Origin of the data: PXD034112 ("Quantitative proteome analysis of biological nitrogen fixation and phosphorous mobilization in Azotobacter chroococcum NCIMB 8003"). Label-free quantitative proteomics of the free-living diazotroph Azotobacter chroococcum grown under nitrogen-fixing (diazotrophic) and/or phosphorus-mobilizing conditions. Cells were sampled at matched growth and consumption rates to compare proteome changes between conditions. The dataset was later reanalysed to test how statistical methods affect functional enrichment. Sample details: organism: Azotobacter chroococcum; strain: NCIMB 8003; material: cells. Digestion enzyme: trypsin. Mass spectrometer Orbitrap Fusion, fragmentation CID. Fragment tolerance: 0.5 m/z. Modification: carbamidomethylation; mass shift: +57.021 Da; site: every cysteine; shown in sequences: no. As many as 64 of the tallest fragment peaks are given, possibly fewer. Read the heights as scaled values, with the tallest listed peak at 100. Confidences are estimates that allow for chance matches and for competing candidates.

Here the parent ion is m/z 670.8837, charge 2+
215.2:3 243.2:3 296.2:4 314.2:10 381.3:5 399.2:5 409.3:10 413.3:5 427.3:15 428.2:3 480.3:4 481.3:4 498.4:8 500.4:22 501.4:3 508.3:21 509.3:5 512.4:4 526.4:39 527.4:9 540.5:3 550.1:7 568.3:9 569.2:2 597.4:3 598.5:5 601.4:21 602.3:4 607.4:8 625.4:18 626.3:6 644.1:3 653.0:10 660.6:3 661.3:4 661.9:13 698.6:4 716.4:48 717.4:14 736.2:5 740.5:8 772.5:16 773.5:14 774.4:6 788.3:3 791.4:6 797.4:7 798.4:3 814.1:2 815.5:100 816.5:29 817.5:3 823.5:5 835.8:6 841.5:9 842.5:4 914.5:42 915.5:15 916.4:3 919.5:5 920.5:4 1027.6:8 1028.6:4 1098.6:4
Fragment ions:
| m/z | ion |
|---|---|
| 815.5 | y7+ |
| 716.4 | y6+ |
| 914.5 | y8+ |
| 526.4 | b5+ |
| 816.5 | y7+ isotope |
| 500.4 | y4+ |
| 601.4 | y5+ |
| 508.3 | b5-H2O+ |
| 625.4 | b6+ |
| 427.3 | b4+ |
| 915.5 | y8+ isotope |
| 717.4 | y6+ isotope |
| 661.9 | p-H2O++ |
| 409.3 | b4-H2O+ |
| 314.2 | b3+ |
| 527.4 | b5+ isotope |
| 841.5 | b8+ |
| 607.4 | b6-H2O+ |
| 1027.6 | y9+ |
| 498.4 | a5+ |
| 740.5 | b7+ |
| 797.4 | y7-H2O+ |
| 626.3 | b6+ isotope |
| 509.3 | b5-H2O+ isotope |
| 823.5 | b8-H2O+ |
| 602.3 | y5+ isotope |
| 1098.6 | y10+ |
| 296.2 | b3-H2O+ |
| 1028.6 | y9+ isotope |
| 842.5 | b8+ isotope |
| 501.4 | y4+ isotope |
| 243.2 | b2+ |
| 428.2 | b4+ isotope |
| 215.2 | a2+ |
Peptide candidates:
1. ELALVVDTPVER (99%)
PTMs: none
Formula: C59H101N15O20
Bonds covered: 7 of 11
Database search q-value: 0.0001
Precursor neutral mass: 1339.753 Da
Order taken from the database: E1-L2, P9-R12